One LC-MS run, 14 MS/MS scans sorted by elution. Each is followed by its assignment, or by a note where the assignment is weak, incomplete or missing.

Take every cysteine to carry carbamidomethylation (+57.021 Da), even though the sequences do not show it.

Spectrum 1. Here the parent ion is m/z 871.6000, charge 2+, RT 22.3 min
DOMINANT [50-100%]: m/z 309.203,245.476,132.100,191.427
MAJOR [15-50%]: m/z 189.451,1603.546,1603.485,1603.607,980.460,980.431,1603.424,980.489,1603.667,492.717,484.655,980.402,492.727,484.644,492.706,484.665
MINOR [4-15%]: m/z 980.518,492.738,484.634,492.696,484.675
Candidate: unknown
Measured neutral mass: 1741.185 Da

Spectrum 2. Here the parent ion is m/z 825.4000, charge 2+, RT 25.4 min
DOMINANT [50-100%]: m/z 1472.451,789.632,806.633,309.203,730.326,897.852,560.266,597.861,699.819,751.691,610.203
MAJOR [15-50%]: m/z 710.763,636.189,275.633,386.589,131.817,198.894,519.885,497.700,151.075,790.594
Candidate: none found
Measured neutral mass: 1648.785 Da

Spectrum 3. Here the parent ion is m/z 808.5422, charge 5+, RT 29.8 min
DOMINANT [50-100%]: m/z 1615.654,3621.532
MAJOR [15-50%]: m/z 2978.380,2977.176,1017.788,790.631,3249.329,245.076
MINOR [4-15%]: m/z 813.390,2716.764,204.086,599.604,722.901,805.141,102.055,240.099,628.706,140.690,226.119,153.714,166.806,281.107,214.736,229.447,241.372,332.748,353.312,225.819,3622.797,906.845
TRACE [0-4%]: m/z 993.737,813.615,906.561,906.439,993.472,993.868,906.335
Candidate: unassigned
Measured neutral mass: 4037.675 Da

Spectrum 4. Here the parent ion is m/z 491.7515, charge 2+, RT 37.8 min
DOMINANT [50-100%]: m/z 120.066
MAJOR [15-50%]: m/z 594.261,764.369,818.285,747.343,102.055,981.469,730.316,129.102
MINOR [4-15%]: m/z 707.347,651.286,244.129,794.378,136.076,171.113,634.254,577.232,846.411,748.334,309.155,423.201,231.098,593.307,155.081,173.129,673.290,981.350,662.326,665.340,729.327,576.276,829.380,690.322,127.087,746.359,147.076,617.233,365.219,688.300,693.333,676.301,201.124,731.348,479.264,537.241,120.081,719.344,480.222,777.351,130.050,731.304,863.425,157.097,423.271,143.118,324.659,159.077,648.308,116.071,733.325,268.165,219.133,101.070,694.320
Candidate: IGPPNNNGVT
Certainty: very high
Theoretical neutral mass: 981.4880 Da; Intensity explained: 58%; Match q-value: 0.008; Measured neutral mass: 981.488 Da; Stretches of unproven order: I1-G2
Fragment assignments:
y1: 120.07
internal-PPNNNG: 594.26
b8: 764.37
b8-17: 747.34
y1-18: 102.06
internal-GV-28: 129.10
b7: 707.35
y8-18: 794.38
b2: 171.11
b9-17: 846.41
internal-PPN: 309.16
internal-PPNN: 423.20
b6: 593.31
internal-GP: 155.08
b6-17: 576.28
b7-17: 690.32
internal-GP-28: 127.09
b8-18: 746.36
b4: 365.22
y2-18: 201.12
b5: 479.26
internal-PPNNN: 537.24
b9: 863.43
internal-GV: 157.10
a2: 143.12
b3: 268.17
y2: 219.13

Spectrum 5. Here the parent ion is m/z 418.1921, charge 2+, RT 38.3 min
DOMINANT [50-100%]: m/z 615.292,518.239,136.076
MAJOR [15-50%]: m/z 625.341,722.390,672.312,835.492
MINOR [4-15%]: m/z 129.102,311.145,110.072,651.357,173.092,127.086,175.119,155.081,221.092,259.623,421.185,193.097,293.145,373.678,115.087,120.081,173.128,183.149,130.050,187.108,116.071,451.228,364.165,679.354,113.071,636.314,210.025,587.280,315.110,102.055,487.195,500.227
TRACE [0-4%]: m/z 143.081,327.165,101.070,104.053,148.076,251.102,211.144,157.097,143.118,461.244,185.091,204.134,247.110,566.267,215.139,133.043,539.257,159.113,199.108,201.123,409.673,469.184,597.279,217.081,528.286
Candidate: YGPPGCGK
Certainty: very high
Theoretical neutral mass: 834.3694 Da; Intensity explained: 51%; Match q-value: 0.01; Measured neutral mass: 834.370 Da; Stretches of unproven order: G7-K8
Fragment assignments:
y6: 615.29
y5: 518.24
imm(Y): 136.08
y7: 672.31
y1-18: 129.10
internal-GP-28: 127.09
internal-GP: 155.08
b2: 221.09
y5^2: 259.62
y4: 421.19
a2: 193.10
y2-17: 187.11
y3: 364.17
internal-PGC: 315.11
y2: 204.13
imm(C(cam)): 133.04
internal-PPGCG: 469.18

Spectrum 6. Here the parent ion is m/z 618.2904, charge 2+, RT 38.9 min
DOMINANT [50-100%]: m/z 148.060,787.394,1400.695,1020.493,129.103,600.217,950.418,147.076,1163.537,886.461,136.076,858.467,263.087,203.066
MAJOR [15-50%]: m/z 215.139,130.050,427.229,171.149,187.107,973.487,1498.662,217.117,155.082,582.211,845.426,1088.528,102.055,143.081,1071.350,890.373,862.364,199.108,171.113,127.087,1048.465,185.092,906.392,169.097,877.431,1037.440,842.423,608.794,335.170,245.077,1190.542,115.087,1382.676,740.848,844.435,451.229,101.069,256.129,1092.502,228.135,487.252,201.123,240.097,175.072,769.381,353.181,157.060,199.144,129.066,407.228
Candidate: VVSRDETVSDE
Certainty: high
Theoretical neutral mass: 1234.5677 Da; Intensity explained: 30%; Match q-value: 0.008; Measured neutral mass: 1234.566 Da; Stretches of unproven order: R4-T7
Fragment assignments:
y1: 148.06
b7: 787.39
y8: 950.42
b8: 886.46
a8: 858.47
y2: 263.09
y1-18: 130.05
a2: 171.15
b9: 973.49
b10: 1088.53
imm(E): 102.06
y9: 1037.44
y2-18: 245.08
b9^2: 487.25
b7-18: 769.38
b2: 199.14

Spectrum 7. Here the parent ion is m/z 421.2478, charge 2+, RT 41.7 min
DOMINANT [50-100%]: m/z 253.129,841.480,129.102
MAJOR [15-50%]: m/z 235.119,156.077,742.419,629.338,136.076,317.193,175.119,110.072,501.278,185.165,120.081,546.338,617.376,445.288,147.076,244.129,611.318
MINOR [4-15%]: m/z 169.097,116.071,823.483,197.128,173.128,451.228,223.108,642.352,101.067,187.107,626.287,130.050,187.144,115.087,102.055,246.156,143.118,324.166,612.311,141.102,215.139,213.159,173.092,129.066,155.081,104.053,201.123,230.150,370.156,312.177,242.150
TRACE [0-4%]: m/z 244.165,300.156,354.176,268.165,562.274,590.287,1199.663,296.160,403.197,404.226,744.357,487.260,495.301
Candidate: unassigned
Measured neutral mass: 840.481 Da

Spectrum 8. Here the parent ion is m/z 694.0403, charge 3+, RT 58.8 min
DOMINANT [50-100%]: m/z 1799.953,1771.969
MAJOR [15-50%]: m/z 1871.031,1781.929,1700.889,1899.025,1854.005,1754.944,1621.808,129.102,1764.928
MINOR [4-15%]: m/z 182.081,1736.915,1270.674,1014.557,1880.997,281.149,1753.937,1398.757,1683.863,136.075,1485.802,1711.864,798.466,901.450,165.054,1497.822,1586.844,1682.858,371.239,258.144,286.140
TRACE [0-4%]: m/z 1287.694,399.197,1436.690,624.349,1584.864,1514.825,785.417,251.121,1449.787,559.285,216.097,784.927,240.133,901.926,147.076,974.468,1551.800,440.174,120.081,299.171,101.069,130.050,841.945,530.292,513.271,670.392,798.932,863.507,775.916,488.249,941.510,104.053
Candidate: EPAKIDAFRASLSKLGDVY
Certainty: low
Measured neutral mass: 2079.099 Da
Fragment assignments:
b17: 1799.95
a17: 1771.97
a18: 1871.03
b18: 1899.03
y17: 1854.01
y1: 182.08
b18-18: 1881.00
y2: 281.15
imm(Y): 136.08
internal-LGD: 286.14
b14: 1514.83
imm(F): 120.08
b18-17^2: 941.51

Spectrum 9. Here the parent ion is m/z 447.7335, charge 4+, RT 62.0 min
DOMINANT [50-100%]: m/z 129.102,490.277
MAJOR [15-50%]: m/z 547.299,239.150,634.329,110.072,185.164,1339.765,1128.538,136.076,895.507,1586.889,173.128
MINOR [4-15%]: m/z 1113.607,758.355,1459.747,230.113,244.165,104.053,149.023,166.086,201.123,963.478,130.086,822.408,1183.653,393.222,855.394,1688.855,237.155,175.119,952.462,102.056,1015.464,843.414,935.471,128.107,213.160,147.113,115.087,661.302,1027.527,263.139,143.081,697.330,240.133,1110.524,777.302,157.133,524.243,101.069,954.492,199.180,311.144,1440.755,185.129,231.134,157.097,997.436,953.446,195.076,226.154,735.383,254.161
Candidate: VTQKSYKMSTSGPRAF
Certainty: very high
Theoretical neutral mass: 1786.9036 Da; Intensity explained: 30%; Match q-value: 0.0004; Measured neutral mass: 1786.905 Da; Stretches of unproven order: K4-K7, R14-A15
Fragment assignments:
y4: 490.28
y5: 547.30
y6: 634.33
imm(Y): 136.08
a2: 173.13
y13: 1459.75
imm(M): 104.05
y1: 166.09
b2: 201.12
y8: 822.41
y3: 393.22
y15: 1688.86
imm(Q): 101.07
y9: 953.45
y7: 735.38

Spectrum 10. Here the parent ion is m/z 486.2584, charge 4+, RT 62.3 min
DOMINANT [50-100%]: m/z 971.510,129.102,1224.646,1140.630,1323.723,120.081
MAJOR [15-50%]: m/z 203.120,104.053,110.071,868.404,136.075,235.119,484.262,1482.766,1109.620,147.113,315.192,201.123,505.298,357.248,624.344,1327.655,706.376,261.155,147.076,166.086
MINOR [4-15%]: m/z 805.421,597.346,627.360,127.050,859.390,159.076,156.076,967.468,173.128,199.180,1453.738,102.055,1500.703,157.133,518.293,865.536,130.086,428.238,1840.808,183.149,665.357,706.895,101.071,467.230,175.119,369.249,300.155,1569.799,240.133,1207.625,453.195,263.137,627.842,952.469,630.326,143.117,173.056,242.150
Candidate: GDLSSASAIMGNAKVKAHGK
Certainty: high
Theoretical neutral mass: 1941.0102 Da; Intensity explained: 30%; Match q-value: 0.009; Measured neutral mass: 1941.004 Da; Stretches of unproven order: G1-D2, L3-A8, G11-G19
Fragment assignments:
p^2: 971.51
y1-18: 129.10
y11: 1140.63
imm(M): 104.05
imm(H): 110.07
y1: 147.11
y10^2: 505.30
y12^2: 627.36
y1-17: 130.09
b2: 173.06

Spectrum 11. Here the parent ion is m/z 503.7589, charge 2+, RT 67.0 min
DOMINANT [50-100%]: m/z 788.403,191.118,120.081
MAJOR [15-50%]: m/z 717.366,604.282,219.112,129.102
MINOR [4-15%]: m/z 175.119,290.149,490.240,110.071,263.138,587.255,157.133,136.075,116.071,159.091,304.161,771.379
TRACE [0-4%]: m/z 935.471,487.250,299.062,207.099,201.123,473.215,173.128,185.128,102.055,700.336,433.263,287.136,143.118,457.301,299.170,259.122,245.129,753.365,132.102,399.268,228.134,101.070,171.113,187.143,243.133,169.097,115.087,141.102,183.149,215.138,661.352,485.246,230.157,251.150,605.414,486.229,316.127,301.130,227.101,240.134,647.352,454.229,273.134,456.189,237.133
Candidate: AFALNWER
Certainty: very high
Theoretical neutral mass: 1005.5032 Da; Intensity explained: 79%; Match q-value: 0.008; Measured neutral mass: 1005.503 Da; Stretches of unproven order: none
Fragment assignments:
y6: 788.40
a2: 191.12
imm(F): 120.08
y5: 717.37
y4: 604.28
b2: 219.11
y1: 175.12
b3: 290.15
y3: 490.24
y4-17: 587.26
internal-AL-28: 157.13
imm(W): 159.09
y2: 304.16
y6-17: 771.38
y7: 935.47
y3-17: 473.22
internal-AL: 185.13
imm(E): 102.06
y5-17: 700.34
y2-17: 287.14
internal-ALN: 299.17
internal-LN: 228.13
internal-WE: 316.13
internal-NW: 301.13
internal-NW-28: 273.13

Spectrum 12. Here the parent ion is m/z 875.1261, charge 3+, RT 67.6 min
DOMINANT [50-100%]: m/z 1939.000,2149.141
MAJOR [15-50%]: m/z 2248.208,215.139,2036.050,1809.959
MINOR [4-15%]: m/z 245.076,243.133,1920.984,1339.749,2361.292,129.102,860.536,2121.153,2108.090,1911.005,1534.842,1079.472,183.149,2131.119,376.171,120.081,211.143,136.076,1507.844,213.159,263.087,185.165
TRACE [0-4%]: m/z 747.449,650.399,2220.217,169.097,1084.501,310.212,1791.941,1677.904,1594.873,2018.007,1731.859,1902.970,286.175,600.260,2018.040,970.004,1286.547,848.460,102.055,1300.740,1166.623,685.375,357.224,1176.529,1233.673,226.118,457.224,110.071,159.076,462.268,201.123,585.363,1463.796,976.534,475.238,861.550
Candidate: no confident match
Measured neutral mass: 2622.356 Da

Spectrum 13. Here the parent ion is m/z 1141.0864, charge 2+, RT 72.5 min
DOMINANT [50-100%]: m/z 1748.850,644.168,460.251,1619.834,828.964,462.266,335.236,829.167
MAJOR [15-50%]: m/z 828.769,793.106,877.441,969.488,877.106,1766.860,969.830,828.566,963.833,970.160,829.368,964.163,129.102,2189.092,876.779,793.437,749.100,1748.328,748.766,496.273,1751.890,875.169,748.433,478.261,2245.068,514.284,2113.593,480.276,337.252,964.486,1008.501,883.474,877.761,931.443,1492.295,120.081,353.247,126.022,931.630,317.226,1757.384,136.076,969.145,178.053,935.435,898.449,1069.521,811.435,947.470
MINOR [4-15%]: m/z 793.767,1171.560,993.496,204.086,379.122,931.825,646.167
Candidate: no confident match
Measured neutral mass: 2280.158 Da

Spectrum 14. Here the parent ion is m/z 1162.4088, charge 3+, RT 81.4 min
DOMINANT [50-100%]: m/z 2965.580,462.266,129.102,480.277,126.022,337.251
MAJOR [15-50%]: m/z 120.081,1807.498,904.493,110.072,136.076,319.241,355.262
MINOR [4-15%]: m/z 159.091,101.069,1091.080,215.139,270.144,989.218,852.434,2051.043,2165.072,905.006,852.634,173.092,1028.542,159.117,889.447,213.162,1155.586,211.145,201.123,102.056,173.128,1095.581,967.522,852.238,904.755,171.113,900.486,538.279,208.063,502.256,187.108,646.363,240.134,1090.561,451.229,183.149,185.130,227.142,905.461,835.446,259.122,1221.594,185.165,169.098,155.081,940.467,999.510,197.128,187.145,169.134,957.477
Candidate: not identified
Measured neutral mass: 3484.205 Da

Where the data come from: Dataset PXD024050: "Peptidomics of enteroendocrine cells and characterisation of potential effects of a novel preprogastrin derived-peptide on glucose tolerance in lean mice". Organism: Mus musculus. No protease step here; the peptides were measured undigested. Instrument = Q Exactive.